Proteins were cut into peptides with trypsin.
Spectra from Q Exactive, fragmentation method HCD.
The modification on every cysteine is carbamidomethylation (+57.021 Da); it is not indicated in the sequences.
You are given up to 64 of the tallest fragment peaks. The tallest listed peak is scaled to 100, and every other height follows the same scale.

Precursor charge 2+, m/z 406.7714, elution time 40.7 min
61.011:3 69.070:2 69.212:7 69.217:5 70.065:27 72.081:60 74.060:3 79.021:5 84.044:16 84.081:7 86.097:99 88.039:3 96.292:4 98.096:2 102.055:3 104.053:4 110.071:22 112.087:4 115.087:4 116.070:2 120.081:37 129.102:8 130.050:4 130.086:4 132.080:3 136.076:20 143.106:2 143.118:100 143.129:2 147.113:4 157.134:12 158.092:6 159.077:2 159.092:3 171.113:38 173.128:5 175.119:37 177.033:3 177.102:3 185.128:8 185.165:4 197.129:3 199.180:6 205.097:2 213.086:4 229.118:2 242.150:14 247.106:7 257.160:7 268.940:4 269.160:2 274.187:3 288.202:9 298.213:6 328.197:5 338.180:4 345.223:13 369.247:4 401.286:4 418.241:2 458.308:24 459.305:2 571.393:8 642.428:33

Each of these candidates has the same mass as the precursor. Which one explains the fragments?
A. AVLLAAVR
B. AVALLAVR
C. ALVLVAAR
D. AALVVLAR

AVALLAVR, labeled B. Match counts for b and y ions: 5 for A, 8 for B, 2 for C and 2 for D.

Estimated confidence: 0.99
Ions assigned:
mz,ion
72.08,immonium V
86.10,immonium L/I
112.09,immonium R-NH3
143.12,a2
157.13,internal AL-CO
158.09,y1-NH3
171.11,b2
175.12,y1
185.13,internal AL
242.15,b3
257.16,y2-NH3
274.19,y2
298.21,internal ALL
328.20,y3-NH3
345.22,y3
369.25,internal ALLA
458.31,y4
571.39,y5
642.43,y6